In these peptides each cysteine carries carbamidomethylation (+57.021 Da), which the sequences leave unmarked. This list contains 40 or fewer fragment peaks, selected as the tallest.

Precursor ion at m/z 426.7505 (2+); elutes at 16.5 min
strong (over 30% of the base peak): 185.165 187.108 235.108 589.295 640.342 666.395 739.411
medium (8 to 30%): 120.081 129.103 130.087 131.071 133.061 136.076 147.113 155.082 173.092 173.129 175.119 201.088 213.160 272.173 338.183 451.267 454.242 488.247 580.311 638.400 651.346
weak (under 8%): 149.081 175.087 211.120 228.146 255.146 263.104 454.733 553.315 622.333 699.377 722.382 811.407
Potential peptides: {"LVARPEPA": "45%"}
Fragment annotation: 187.108 y(2) | 640.342 y(6) | 739.411 y(7) | 213.160 b(2) | 666.395 b(6) | 622.333 y(6)-H2O | 722.382 y(7)-NH3 | 185.165 a(2) | 638.400 a(6) | 454.242 internal ARPE

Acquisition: The specimen is from Homo sapiens. Conditions of this sample: material: stress granule immunoprecipitate; genotype: FUS wild type; treatment: anti-GFP pull-down (GFP-G3BP1); stress: sodium arsenite 0.5 mM. The digest was prepared with trypsin. Recorded with HCD fragmentation (instrument: Orbitrap Exploris 480).